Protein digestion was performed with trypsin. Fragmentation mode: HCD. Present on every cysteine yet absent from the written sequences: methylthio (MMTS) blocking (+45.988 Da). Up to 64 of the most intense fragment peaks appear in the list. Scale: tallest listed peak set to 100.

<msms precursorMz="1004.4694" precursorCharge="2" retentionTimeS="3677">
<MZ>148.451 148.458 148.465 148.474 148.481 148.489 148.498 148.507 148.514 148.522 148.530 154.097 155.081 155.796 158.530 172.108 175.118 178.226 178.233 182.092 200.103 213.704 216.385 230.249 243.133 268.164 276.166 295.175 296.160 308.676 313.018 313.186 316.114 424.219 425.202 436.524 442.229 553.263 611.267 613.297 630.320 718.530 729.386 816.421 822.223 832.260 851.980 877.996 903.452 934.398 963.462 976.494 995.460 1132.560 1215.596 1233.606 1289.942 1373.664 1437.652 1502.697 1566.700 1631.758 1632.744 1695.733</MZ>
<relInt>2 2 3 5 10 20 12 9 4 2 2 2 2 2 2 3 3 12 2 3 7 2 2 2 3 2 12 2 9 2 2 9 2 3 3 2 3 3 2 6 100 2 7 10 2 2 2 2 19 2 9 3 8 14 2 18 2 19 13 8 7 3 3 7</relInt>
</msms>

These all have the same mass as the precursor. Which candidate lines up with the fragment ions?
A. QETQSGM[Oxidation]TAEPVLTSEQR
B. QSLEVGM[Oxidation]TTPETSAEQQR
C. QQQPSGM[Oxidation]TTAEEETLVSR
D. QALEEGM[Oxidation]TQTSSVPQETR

Candidate D, QALEEGM[Oxidation]TQTSSVPQETR. Matched b and y fragment ions: 1 for A, 2 for B, 1 for C and 14 for D.

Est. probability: 0.99
Ions assigned: 172.11 [a_2], 175.12 [y_1], 182.09 [b_2-H2O], 200.10 [b_2], 243.13 [internal-LE], 276.17 [y_2], 295.18 [b_3-H2O], 296.16 [b_3-NH3], 313.19 [b_3], 316.11 [internal-EEG], 424.22 [b_4-H2O], 425.20 [b_4-NH3], 442.23 [b_4], 553.26 [b_5-H2O], 611.27 [b_6-NH3], 613.30 [y_5-NH3], 630.32 [y_5], 729.39 [y_6], 816.42 [y_7], 903.45 [y_8], 995.46 [p-H2O++], 1132.56 [y_10], 1215.60 [y_11-H2O], 1233.61 [y_11], 1373.66 [y_13-CH4SO], 1437.65 [y_13], 1502.70 [y_14-CH4SO], 1566.70 [y_14], 1631.76 [y_15-CH4SO], 1695.73 [y_15]